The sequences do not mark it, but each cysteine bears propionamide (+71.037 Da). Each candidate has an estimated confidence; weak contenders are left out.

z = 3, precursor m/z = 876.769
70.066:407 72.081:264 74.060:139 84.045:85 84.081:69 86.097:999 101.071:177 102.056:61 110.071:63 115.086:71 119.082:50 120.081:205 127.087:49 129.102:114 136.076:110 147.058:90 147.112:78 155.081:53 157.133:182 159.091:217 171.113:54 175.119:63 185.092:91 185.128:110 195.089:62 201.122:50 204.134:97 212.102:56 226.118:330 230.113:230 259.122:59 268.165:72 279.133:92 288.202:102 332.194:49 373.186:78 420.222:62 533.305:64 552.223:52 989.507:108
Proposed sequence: TQLGAIYIDASCLTWEGQQFQGK
Posterior probability: 60%
Peaks accounted for: y1+ at 147.112, y1++ at 74.060, y2+ at 204.134, y3+ at 332.194, b2+ at 230.113, y1-H2O+ at 129.102, b2-H2O+ at 212.102, AI-CO internal at 157.133, LG internal at 171.113, AI internal at 185.128, immonium E-H2O at 84.045, immonium K-NH3 at 84.081, immonium L/I at 86.097, immonium Q at 101.071, immonium E at 102.056, immonium F at 120.081, immonium Y at 136.076, immonium W at 159.091

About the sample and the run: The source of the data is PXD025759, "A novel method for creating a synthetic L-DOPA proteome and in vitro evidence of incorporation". Source organism: Homo sapiens. The sample: strain: SH-SY5Y; material: cell lysate tryptic digest (pooled, untreated cells); treatment: none (unconverted control digest); dose: none. The digesting enzyme was trypsin. Spectra were acquired on Q Exactive.